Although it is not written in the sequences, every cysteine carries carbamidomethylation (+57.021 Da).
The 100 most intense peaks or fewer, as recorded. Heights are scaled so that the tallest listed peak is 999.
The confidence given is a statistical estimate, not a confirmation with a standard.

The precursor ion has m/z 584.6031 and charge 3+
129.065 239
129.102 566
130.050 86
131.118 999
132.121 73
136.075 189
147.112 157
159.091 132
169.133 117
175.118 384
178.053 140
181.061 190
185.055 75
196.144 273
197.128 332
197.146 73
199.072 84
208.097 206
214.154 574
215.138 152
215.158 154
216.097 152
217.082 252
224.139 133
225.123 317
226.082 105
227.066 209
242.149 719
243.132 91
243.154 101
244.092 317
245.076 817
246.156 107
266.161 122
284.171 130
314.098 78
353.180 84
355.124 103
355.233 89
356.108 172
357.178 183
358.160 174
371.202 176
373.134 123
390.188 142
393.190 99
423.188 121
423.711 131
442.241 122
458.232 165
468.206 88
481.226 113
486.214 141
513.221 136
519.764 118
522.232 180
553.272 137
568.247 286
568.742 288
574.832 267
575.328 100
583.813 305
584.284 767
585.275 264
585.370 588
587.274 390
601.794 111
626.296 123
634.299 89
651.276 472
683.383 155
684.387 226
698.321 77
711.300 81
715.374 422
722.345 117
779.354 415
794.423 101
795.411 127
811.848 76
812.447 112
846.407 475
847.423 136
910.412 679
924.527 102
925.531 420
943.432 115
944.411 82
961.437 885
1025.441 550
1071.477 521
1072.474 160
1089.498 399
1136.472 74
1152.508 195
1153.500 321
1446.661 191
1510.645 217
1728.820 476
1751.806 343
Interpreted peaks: y1 +R 175.118, y2 +A 246.156, y3 +M[Oxidation] 393.190, y4 +E 522.232, y5 +E 651.276, y6++ +K 390.188, y7 +M 910.412, y8 +N[Deamidated] 1025.441, y8++ 513.221, y9 +Q 1153.500, y11++ +EI 698.321, y12 +D 1510.645, b2 +LQ 242.149, b3 +D 357.178, b4 +E 486.214, y4-CH4SO 458.232, y5-CH4SO 587.274, y6-CH4SO 715.374, y7-CH4SO 846.407, y8-CH4SO 961.437, y8-CH4SO++ 481.226, y9-CH4SO 1089.498, y9-NH3 1136.472, y9-H2O++ 568.247, y9-NH3++ 568.742, b2-H2O 224.139, b2-NH3 225.123, b4-H2O 468.206, a2 214.154, int(QDE-H2O) 355.124, int(DEI) 358.160, int(QDE) 373.134, a2 isotope 215.158, b2 isotope 243.154
Call: LQDEIQN[Deamidated]MKEEM[Oxidation]AR
Estimated probability: 0.99
Other contenders: none in contention
Explained intensity: 40% | Taxon: Rattus norvegicus | Precursor neutral mass: 1750.787 Da | Stretches of unproven order: L1-Q2

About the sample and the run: The sample material stems from Rattus norvegicus. The sample: material: bone marrow mesenchymal stem cells (lysate); pull-down: anti-IPO7 antibody; extract: immunoprecipitate. Cleavage enzyme: trypsin. The instrument was Q Exactive. Note that fragments of known charge are reported as if singly charged.